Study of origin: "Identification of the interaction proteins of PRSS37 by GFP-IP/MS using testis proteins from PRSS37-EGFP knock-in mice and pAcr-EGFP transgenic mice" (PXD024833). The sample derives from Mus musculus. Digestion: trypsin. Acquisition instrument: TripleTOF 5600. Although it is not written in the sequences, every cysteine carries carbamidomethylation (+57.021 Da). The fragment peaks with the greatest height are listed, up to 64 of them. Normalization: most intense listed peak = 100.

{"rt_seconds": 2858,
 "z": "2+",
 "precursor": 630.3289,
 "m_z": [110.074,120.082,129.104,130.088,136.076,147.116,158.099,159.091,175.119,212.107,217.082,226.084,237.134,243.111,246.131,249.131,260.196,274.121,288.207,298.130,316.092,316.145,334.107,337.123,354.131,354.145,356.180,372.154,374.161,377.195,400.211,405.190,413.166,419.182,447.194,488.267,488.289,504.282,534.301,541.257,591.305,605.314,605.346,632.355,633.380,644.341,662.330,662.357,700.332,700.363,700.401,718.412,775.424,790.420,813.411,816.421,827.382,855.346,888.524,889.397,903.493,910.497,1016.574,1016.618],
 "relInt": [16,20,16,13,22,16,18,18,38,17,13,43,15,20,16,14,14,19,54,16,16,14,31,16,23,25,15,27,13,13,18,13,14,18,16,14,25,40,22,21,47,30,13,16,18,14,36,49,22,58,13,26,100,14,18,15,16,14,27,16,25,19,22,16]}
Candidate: ENQLLASLSER - secure, 99%
Molecular formula: C52H90N16O20; Monoisotopic mass: 1258.6517 Da; Error: -6.7 ppm; Share of listed intensity explained: 31%; Backbone bonds with an ion: 7 of 10; Protein match: FYVE and coiled-coil domain-containing protein 1 (Fyco1, Q8VDC1); Order not shown by the fragments: E1-N2, L8-E10
Explained peaks: y1 (175.119), b2-H2O (226.084), b3-H2O (354.145), b3 (372.154), y3-NH3 (374.161), y4 (504.282), y5 (591.305), y6-H2O (644.341), y6 (662.357), y7 (775.424), y8 (888.524), y9 (1016.574)